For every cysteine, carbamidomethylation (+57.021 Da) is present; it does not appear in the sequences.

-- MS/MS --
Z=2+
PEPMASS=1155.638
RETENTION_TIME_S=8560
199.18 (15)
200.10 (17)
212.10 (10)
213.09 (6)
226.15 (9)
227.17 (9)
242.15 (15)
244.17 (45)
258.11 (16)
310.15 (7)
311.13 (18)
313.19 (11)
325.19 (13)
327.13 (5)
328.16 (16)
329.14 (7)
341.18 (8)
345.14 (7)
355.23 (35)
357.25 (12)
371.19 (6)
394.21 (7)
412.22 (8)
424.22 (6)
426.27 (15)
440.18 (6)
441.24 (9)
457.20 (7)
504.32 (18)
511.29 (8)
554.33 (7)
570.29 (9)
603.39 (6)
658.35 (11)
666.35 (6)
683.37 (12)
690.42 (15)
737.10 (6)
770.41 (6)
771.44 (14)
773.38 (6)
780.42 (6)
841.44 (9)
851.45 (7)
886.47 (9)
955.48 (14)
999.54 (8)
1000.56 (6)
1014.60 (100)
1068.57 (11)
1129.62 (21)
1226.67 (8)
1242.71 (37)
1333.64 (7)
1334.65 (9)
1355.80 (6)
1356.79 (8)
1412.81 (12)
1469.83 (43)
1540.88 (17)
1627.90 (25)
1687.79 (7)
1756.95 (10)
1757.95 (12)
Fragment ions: {"244.17": "y2 +PK", "357.25": "y3 +L", "504.32": "y4 +F", "603.39": "y5 +V", "690.42": "y6 +S", "1014.60": "y9 +PNL", "1129.62": "y10 +D", "1242.71": "y11 +L", "1355.80": "y12 +I", "1412.81": "y13 +G", "1469.83": "y14 +G", "1540.88": "y15 +A", "1627.90": "y16 +S", "1756.95": "y17 +E", "227.17": "b2 +LL", "355.23": "b3 +Q", "426.27": "b4 +A", "554.33": "b5 +Q", "683.37": "b6 +E", "770.41": "b7 +S", "841.44": "b8 +A", "955.48": "b10 +GG", "1068.57": "b11 +I", "226.15": "y2-H2O", "666.35": "b6-NH3", "199.18": "a2", "200.10": "internal-QA", "212.10": "internal-PN", "213.09": "internal-DP", "242.15": "internal-LQ", "258.11": "internal-QE", "311.13": "internal-AQE-H2O", "313.19": "internal-LQA", "325.19": "internal-PNL", "327.13": "internal-DPN", "328.16": "internal-QAQ", "329.14": "internal-AQE", "345.14": "internal-QES", "412.22": "internal-PNLS", "441.24": "internal-LQAQ", "457.20": "internal-QAQE", "511.29": "internal-PNLSV", "658.35": "internal-PNLSVF", "1757.95": "y17 isotope"}
Rank 1: LLQAQESAGGILDPNLSVFLPK [firm]
Elemental formula: C105H172N26O32 | Theoretical neutral mass: 2309.2631 Da | Intensity explained: 83% | Bond coverage: 17 of 21 | Protein match: Desmoplakin b (LOC115591463, A0A671W225) | Position in protein: 2343-2364 | Order taken from the database: P14-L16, P21-K22

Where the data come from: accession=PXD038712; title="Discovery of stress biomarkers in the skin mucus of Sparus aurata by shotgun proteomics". Sample organism: Sparus aurata. Experimental condition: material: skin mucus; treatment: hypoxia. Peptides were generated by digestion with trypsin. The instrument in this experiment was Q Exactive.